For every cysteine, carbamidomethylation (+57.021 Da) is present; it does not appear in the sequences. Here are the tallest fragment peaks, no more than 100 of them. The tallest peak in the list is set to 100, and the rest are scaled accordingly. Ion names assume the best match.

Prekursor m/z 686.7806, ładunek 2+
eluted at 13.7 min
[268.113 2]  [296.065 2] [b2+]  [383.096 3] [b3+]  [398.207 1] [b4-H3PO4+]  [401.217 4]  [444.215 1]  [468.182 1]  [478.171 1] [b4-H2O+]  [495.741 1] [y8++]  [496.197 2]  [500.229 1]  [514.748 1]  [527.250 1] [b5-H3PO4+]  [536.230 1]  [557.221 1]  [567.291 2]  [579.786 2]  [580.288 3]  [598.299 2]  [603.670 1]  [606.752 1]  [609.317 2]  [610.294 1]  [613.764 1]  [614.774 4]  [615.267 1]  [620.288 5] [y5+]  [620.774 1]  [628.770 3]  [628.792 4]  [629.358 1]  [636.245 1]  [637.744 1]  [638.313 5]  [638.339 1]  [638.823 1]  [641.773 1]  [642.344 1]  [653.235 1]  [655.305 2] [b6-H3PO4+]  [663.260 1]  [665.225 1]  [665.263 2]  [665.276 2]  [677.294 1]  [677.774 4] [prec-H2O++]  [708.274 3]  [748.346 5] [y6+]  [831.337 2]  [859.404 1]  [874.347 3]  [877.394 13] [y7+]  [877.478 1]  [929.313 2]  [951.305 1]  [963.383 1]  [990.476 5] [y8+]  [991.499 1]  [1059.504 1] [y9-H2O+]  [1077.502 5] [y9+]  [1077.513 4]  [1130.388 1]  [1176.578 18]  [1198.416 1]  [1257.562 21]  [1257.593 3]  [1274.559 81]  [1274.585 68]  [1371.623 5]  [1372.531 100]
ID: S[Phospho]QSIEQESQEK (probable, 90%)
Modified residues: phosphorylation on S1
Theoretical neutral mass: 1371.5555 Da
Share of listed intensity explained: 12%
Cleavages seen: 5 of 10
Protein's organism: Homo sapiens

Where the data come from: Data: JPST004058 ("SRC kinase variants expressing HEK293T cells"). Biological source: Homo sapiens. Recorded for this sample: strain: HEK293T; material: cell lysate; extract: TiO2 phosphopeptide enrichment. The protease used was trypsin.